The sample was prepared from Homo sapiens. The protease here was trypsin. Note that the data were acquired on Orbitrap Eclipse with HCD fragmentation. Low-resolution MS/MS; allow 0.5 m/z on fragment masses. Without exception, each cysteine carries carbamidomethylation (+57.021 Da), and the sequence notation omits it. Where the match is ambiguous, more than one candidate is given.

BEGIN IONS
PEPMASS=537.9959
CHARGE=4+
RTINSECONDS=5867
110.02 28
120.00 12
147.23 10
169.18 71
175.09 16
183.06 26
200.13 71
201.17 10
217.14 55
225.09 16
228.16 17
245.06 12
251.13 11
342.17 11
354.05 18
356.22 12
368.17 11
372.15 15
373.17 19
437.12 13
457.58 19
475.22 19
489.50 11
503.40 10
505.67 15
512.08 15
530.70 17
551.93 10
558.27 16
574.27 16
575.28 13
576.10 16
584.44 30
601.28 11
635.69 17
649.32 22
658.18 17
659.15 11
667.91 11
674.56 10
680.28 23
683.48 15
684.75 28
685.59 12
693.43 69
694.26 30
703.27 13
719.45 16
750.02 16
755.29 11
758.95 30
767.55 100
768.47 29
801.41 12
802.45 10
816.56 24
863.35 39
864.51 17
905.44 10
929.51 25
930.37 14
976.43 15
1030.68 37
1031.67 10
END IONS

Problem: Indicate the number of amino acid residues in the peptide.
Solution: Residues: 17.

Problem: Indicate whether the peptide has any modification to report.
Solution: No modification to report.

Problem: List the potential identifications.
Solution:
1) LMFSHPAFNQLCEHMMR: 99%

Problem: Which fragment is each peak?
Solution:
* 110.02 = immonium H
* 120.00 = immonium F
* 175.09 = y1
* 217.14 = a2
* 245.06 = b2
* 437.12 = y3
* 574.27 = y4
* 683.48 = y10 2+
* 703.27 = y5
* 767.55 = y12 2+
* 863.35 = y6
* 864.51 = y6 iso1
* 976.43 = y7

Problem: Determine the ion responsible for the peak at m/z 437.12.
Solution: The signal at m/z 437.12 is annotated y3: the last 3 residues (MMR), charge 1+.

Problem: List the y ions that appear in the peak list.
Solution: y1, y3, y4, y5, y6, y7, y10 and y12.

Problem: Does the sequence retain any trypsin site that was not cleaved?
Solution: No site was missed.